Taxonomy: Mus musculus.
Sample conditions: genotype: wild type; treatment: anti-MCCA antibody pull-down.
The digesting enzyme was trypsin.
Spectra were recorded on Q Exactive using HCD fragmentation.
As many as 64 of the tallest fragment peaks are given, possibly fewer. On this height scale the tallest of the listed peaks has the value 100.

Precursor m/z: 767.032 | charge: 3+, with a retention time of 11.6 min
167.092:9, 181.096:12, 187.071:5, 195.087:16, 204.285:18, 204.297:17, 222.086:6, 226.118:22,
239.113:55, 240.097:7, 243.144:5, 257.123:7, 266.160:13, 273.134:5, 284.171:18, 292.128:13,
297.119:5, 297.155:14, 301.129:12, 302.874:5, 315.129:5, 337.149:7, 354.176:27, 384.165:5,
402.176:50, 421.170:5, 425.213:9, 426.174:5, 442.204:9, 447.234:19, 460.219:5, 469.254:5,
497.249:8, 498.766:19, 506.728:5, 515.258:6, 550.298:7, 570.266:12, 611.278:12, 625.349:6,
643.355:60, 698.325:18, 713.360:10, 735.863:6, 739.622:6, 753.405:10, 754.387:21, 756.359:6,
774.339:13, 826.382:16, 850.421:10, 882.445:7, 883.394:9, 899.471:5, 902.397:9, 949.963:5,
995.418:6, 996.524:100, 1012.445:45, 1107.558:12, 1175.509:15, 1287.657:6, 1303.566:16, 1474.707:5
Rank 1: THYPAQQGEYQPQQPVYHK [0.99]
Modifications: none
Molecular formula: C104H147N29O31
Bond coverage: 13 of 18
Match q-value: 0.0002
Protein: BAG family molecular chaperone regulator 3 (Bag3, Q9JLV1)
Residues: 237-255
Protein's organism: Mus musculus
Neutral mass: 2298.074 Da
Peak identities: 187.071 [int. GE], 226.118 [int. QP], 239.113 [b2], 257.123 [int. QQ], 266.160 [y2-H2O], 273.134 [int. HY-CO], 284.171 [y2], 292.128 [int. YQ], 297.119 [int. QGE-H2O], 297.155 [int. PAQ], 301.129 [int. HY], 315.129 [int. QGE], 354.176 [int. QPQ], 384.165 [b3-H2O], 402.176 [b3], 421.170 [int. EYQ], 425.213 [int. PAQQ], 442.204 [b8^2+], 447.234 [y3], 460.219 [int. YPAQ], 497.249 [int. PVYH], 498.766 [y8^2+], 506.728 [b9^2+], 550.298 [int. PQQPV], 570.266 [b5], 611.278 [int. PAQQGE], 643.355 [y5], 698.325 [b6], 713.360 [int. PQQPVY], 754.387 [y6-NH3], 826.382 [b7], 882.445 [y7-NH3], 899.471 [y7], 995.418 [b9-NH3], 996.524 [y8], 1012.445 [b9], 1107.558 [y9-NH3], 1175.509 [b10], 1303.566 [b11]